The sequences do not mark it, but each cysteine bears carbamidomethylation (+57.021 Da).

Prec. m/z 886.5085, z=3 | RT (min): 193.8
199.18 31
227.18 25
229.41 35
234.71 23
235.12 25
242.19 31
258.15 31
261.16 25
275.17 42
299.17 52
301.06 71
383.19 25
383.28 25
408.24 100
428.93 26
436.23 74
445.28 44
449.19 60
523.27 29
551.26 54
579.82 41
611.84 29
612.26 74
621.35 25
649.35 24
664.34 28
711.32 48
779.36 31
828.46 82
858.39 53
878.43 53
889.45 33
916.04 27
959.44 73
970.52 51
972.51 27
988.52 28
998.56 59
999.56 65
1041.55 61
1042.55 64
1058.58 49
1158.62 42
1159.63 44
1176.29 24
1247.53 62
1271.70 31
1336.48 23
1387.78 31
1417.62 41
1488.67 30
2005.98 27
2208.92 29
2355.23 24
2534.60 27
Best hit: AVQHPDGLAVLGIFLKIGPASQGLQK
Confidence: very likely, 90%
Elemental formula: C122H201N33O33 | Share of listed intensity explained: 37% | Cleavages seen: 10 of 25 | Protein match: Carbonic anhydrase 2 (Ca2, P27139) | Protein positions: 133-158
Matched peaks:
y2+: 275.17
y4+: 445.28
y8+: 828.46
y10+: 998.56
b3+: 299.17
b4+: 436.23
b9+: 889.45
b10+: 988.52
b12+: 1158.62
b12++: 579.82
b13+: 1271.70
y2-NH3+: 258.15
b10-H2O+: 970.52
a4+: 408.24
int. PDGL: 383.19
y10+ M+1: 999.56
b12+ M+1: 1159.63

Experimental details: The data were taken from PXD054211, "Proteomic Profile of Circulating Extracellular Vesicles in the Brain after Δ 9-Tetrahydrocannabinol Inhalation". The biological material was derived from Rattus norvegicus. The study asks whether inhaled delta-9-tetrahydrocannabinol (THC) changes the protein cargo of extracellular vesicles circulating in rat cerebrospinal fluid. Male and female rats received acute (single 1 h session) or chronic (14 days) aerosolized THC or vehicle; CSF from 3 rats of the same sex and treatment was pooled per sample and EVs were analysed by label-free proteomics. Recorded for this sample: strain: Wistar; material: cerebrospinal fluid extracellular vesicles; extract: size-exclusion EV isolation, RIPA lysis, tryptic digest. The protease here was trypsin. Instrument of acquisition: Q Exactive HF-X.